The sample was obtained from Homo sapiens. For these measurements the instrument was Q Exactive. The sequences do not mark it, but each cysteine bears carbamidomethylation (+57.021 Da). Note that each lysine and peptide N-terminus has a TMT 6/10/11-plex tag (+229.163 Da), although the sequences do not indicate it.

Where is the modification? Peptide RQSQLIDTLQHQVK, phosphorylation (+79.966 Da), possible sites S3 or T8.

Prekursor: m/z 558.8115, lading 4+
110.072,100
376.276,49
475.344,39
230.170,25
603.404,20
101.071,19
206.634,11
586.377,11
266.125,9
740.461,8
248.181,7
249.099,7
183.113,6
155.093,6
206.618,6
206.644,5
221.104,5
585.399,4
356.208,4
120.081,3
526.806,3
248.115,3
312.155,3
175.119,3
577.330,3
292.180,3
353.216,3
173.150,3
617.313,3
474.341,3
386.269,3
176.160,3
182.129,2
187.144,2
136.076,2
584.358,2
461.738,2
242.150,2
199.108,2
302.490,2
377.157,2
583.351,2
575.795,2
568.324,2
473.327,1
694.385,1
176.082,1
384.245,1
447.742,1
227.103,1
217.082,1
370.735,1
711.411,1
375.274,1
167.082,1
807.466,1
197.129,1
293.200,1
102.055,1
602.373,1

S3 carries the modification: RQS(+79.97)QLIDTLQHQVK. Ion(s) b5++ at 461.738 and b7++ at 575.795: match for S3, no match for T8.

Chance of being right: 99%
Fragment ions: y1 +K = 376.276, y2 +V = 475.344, y3 +Q = 603.404, y4 +H = 740.461, y4++ = 370.735, b1 +R = 386.269, b5++ = 461.738, b7++ +ID = 575.795, y3-H2O = 585.399, y3-NH3 = 586.377, b3-H3PO4 = 583.351, b3-H3PO4++ = 292.180, b4-H3PO4 = 711.411, b4-H3PO4++ = 356.208, b7-H3PO4++ = 526.806, b8-H3PO4++ = 577.330, b8-H2O++ = 617.313, internal-DT = 217.082, internal-QL = 242.150, internal-QH = 266.125, imm(Q) = 101.071, imm(H) = 110.072, whole tag = 230.170